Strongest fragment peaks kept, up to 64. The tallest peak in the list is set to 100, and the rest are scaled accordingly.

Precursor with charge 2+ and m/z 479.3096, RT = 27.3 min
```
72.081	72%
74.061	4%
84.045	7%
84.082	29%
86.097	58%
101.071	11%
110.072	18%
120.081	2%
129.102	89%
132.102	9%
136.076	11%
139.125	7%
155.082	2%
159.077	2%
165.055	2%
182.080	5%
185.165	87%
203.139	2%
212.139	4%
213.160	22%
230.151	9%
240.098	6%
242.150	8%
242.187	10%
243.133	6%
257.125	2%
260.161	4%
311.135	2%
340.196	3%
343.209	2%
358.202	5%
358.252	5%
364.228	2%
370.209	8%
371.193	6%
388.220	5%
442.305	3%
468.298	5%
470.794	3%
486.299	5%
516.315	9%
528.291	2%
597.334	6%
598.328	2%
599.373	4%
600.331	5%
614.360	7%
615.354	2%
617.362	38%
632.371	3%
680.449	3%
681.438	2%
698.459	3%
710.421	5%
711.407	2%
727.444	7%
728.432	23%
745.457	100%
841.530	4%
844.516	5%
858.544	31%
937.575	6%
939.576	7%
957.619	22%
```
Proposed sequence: VLKTKQQL
P(correct): 99%
Alternative assignments: -
Theoretical neutral mass: 956.6019 Da | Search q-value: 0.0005 | Protein match: E3 ubiquitin-protein ligase RNF169 (RNF169, Q8NCN4) | Location: 586-593 | Organism: Homo sapiens | Precursor neutral mass: 956.605 Da
Peaks accounted for: 132.10 = y1 +L, 260.16 = y2 +Q, 388.22 = y3 +Q, 516.32 = y4 +K, 617.36 = y5 +T, 745.46 = y6 +K, 858.54 = y7 +L, 213.16 = b2 +VL, 442.31 = b4 +KT, 698.46 = b6 +KQ, 242.15 = y2-H2O, 243.13 = y2-NH3, 370.21 = y3-H2O, 371.19 = y3-NH3, 600.33 = y5-NH3, 727.44 = y6-H2O, 728.43 = y6-NH3, 364.23 = y6-H2O(2+), 680.45 = b6-H2O, 185.17 = a2, 470.79 = parent-NH3(2+), 212.14 = int. KT-H2O, 230.15 = int. KT, 242.19 = int. LK, 257.13 = int. QQ, 72.08 = Imm-V, 74.06 = Imm-T, 84.05 = Imm-Q-NH3, 84.08 = Imm-K-NH3, 86.10 = Imm-L/I, 101.07 = Imm-Q

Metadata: Origin (species): Homo sapiens. Recorded for this sample: extract: MHC class I immunoprecipitated peptides. The peptides under study were measured in the absence of a protease digestion step. Source instrument: orbitrap.